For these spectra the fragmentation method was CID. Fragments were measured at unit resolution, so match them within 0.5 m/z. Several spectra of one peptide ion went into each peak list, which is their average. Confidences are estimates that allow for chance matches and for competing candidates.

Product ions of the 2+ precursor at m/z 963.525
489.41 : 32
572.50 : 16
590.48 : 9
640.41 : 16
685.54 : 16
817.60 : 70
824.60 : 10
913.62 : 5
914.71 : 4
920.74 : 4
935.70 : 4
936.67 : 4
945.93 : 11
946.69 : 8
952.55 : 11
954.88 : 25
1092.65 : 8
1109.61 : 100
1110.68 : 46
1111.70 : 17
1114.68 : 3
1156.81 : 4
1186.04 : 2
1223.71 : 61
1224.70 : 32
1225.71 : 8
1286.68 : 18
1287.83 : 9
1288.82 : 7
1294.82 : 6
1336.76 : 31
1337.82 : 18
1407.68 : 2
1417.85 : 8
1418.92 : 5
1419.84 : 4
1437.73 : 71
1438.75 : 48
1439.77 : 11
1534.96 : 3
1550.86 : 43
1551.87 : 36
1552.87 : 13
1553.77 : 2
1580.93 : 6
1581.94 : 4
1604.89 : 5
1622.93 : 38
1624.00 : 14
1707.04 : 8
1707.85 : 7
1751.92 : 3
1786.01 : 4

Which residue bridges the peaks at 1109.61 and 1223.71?
The spacing comes out at 114.10. That corresponds to asparagine (N), residue mass 114.04.

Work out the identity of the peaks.
- 640.41: y5
- 824.60: y7 +AI
- 1109.61: y10 +PTS
- 1223.71: y11 +N
- 1336.76: y12 +L
- 1437.73: y13 +T
- 1550.86: y14 +I
- 489.41: b2 +[iTRAQ8plex]-AI
- 590.48: b3 +T
- 817.60: b5 +LN
- 1417.85: b11
- 1580.93: b12 +Y
- 1751.92: b14 +GN
- 1092.65: y10-NH3
- 572.50: b3-H2O
- 685.54: b4-H2O
- 1156.81: b9-NH3
- 954.88: precursor-H2O++
- 1110.68: y10 isotope
- 1224.70: y11 isotope
- 1337.82: y12 isotope
- 1418.92: b11 isotope
- 1438.75: y13 isotope
- 1551.87: y14 isotope
- 1581.94: b12 isotope

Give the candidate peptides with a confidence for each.
1) [iTRAQ8plex]-AITLNPTSAIMYGNR, 99%